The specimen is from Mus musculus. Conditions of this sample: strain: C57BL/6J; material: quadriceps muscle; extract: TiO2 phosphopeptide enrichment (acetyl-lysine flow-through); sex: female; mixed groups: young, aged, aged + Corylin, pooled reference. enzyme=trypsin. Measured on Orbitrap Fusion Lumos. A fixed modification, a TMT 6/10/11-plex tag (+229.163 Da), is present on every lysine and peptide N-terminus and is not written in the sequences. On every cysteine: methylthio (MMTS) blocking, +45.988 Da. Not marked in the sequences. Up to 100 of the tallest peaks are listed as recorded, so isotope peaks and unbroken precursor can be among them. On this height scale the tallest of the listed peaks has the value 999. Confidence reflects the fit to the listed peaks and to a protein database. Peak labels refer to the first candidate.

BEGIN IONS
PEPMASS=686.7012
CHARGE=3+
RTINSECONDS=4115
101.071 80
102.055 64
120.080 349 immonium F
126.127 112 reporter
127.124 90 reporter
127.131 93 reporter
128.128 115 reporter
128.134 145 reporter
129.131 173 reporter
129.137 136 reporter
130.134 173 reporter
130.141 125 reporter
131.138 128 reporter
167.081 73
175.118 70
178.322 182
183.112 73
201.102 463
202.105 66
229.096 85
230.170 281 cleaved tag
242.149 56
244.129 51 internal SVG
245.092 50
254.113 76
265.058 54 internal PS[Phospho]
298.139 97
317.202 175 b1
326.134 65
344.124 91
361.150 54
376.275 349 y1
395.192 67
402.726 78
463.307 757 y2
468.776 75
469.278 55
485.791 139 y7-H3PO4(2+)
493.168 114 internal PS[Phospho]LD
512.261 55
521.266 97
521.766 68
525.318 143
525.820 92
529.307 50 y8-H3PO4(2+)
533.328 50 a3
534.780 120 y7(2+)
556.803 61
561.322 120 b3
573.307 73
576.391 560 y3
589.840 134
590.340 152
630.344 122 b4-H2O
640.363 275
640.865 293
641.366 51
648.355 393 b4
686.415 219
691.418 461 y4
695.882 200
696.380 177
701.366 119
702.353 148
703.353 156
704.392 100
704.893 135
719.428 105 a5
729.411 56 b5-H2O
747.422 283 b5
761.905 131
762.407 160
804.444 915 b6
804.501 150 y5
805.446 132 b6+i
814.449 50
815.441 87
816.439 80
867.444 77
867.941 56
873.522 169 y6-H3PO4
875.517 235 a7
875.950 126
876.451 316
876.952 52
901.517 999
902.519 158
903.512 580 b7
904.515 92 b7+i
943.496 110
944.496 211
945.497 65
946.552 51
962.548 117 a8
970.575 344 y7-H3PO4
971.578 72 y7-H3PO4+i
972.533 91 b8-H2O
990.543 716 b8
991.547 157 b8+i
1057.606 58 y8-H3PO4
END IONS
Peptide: SPFSVGVSPS[Phospho]LDLSK
Confidence: firm
Modified residues: phosphorylation on S10
Molecular formula: C84[13C]8H151N18[15N]2O30P
Calculated monoisotopic mass: 2057.0852 Da
Precursor error: -1.6 ppm
Share of listed intensity explained: 57%
Bond coverage: 12 of 14
Source protein: Filamin-A (Flna, Q8BTM8)
Organism: Mus musculus